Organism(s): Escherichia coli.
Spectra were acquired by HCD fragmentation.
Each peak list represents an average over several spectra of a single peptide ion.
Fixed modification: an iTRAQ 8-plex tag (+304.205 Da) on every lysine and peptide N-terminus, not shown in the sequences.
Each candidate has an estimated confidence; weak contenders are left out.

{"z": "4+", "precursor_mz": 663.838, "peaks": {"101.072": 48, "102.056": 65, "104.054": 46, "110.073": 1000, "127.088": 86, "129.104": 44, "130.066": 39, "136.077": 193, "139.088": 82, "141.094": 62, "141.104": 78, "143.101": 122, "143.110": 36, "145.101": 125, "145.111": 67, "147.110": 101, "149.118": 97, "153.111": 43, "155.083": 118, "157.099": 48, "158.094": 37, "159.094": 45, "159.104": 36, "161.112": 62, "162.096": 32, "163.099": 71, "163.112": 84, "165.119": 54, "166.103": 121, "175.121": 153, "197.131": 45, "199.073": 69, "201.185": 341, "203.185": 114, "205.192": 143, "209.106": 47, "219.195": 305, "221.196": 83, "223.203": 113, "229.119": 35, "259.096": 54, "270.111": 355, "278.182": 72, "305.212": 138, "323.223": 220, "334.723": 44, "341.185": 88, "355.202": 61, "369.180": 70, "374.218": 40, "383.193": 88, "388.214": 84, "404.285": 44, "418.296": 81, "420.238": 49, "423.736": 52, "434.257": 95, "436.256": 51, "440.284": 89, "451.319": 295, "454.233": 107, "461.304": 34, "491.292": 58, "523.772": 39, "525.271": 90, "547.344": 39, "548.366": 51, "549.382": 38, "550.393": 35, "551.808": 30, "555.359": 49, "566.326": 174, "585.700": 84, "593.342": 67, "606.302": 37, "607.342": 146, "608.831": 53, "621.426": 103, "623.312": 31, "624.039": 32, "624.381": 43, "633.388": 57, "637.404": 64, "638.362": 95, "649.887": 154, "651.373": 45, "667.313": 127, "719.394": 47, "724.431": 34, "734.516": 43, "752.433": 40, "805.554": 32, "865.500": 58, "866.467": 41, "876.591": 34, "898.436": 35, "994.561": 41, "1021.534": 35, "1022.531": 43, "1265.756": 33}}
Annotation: 102.056 immonium E; 110.073 immonium H; 159.094 immonium W; 305.212 intact tag; 388.214 b3^2; 423.736 b4^2; 451.319 y1; 491.292 b1; 523.772 b6^2; 550.393 y2; 638.362 b2; 651.373 y9-18^2; 667.313 b9^2; 865.500 y5; 994.561 y6-18
Match: WFHAAEN(deam)GDVHAFADEVK
Estimated probability: 0.99
Runners-up: none
Modified residues: deamidation on N7
Chemical formula: C107[13C]14H174N30[15N]2O35
Monoisotopic mass: 2651.3230 Da
Intensity explained: 24%
Bonds covered: 9 of 17
Protein match: Flavohemoprotein (hmp, P24232)
Location: 292-309
Taxon: Escherichia coli
Order taken from the database: A5-E6, N7-D9, V10-F13, A14-E16